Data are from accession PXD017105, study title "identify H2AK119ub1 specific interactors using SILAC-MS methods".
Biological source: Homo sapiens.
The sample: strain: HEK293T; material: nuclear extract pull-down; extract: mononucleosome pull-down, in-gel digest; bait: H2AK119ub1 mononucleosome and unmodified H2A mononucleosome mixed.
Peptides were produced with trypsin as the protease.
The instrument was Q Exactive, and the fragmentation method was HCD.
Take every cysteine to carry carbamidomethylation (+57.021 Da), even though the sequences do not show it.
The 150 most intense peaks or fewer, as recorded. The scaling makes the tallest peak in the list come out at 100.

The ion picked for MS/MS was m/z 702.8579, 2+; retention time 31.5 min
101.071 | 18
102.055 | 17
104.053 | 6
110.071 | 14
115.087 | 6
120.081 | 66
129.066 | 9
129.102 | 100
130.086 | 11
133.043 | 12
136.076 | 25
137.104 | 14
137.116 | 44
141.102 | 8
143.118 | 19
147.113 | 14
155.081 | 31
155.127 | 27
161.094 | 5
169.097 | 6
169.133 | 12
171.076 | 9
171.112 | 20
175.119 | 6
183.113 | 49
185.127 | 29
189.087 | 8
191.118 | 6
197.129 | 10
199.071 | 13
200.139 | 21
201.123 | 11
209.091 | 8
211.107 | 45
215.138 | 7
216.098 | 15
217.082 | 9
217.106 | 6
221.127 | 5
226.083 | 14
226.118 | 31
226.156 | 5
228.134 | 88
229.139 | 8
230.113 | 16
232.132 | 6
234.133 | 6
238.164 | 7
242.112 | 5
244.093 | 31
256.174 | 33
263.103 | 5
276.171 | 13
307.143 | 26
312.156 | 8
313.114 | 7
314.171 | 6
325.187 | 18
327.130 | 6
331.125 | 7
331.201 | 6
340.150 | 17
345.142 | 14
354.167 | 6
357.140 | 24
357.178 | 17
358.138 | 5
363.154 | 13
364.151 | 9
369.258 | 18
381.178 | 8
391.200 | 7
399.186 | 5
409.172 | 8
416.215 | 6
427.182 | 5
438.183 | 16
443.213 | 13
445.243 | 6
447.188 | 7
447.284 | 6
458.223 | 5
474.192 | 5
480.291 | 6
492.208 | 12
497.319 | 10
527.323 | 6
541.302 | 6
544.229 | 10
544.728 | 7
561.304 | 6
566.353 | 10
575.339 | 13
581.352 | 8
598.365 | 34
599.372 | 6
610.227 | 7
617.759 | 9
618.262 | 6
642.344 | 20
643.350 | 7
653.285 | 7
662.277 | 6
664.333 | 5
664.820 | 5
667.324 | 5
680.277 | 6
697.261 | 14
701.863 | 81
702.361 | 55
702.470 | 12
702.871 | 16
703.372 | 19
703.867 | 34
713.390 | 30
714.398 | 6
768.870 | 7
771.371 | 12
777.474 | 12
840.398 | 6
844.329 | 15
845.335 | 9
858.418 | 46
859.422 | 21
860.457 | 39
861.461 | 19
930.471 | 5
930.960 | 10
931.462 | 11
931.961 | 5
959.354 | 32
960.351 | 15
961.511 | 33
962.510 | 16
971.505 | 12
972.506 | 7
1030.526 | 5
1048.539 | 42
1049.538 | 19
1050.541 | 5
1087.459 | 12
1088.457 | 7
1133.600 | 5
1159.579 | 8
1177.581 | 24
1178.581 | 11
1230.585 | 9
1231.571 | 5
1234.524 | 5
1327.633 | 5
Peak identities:
155.127 → y1
256.174 → y2
369.258 → y3
497.319 → y4
598.365 → y5
713.390 → y6
860.457 → y7
961.511 → y8
1048.539 → y9
1177.581 → y10
228.134 → b2
357.178 → b3
137.116 → y1-H2O
238.164 → y2-H2O
480.291 → y4-NH3
1030.526 → y9-H2O
1159.579 → y10-H2O
211.107 → b2-NH3
340.150 → b3-NH3
427.182 → b4-NH3
200.139 → a2
313.114 → NES-H2O internal
327.130 → DTQ-H2O internal
331.125 → NES internal
345.142 → DTQ internal
364.151 → TFD internal
458.223 → DTQI internal
492.208 → FDTQ internal
101.071 → Q immonium
102.055 → E immonium
120.081 → F immonium
229.139 → b2 iso1
599.372 → y5 iso1
714.398 → y6 iso1
861.461 → y7 iso1
962.510 → y8 iso1
1049.538 → y9 iso1
1050.541 → y9 iso2
1178.581 → y10 iso1
Candidate peptides: {"LNESTFDTQITK(+8.01)": "99%"}
Error: -0.8 ppm | Intensity explained: 35% | Bonds covered: 10 of 11 | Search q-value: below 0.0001 | Species: Homo sapiens